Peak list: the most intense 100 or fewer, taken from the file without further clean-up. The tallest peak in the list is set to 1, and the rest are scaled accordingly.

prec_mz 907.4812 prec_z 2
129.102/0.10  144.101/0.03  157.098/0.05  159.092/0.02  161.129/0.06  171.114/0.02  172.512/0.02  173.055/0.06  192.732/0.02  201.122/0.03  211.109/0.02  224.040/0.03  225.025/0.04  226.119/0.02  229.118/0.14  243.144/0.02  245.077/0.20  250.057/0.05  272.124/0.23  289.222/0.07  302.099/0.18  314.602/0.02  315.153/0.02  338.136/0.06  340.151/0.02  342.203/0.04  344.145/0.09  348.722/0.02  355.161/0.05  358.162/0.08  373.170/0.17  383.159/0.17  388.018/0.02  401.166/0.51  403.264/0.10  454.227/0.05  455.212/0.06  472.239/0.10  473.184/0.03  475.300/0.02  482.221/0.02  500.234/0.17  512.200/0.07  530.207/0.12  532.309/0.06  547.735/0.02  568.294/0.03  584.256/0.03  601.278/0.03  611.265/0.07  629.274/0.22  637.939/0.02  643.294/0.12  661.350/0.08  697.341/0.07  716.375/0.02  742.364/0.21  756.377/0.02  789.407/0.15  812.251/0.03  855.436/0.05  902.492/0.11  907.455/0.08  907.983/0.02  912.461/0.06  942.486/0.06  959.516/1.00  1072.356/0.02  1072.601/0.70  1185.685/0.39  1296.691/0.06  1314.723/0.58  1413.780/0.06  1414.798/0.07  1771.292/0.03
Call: VGDEVEIIGLQEENK(me)K (confidence 0.55); or VGDEVEIIGLQEENKK(me) (confidence 0.35)
The site of the modification is ambiguous.
Organism: Bacillus subtilis
Neutral mass: 1812.948 Da
Labelled peaks for the leading candidate:
959.516 y8
1072.601 y9
1314.723 y11
401.166 b4
1185.685 y10
272.124 b3
629.274 b6
742.364 b7
245.077 DE internal
302.099 GDE internal
383.159 b4-H2O
500.234 b5
373.170 a4
789.407 y6
229.118 EV internal
902.492 y7
129.102 a2
472.239 a5
403.264 y3
344.145 DEV internal
358.162 EVE internal
661.350 y5
611.265 b6-H2O
289.222 y2
173.055 GD internal
1413.780 y12
532.309 y4
942.486 y8-NH3
1296.691 y11-H2O
912.461 b9
157.098 b2
855.436 b8
342.203 VEI internal
473.184 DEVE internal
201.122 EV-CO internal
601.278 a6
211.109 EV-H2O internal
482.221 b5-H2O
340.151 EVE-H2O internal
171.114 IG internal

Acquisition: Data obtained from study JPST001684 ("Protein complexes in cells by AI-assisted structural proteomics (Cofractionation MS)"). Derived from Bacillus subtilis subsp. subtilis str. 168. Sample details: strain: 168. The peptides come from proteins digested with trypsin. The peptides were measured on Q Exactive.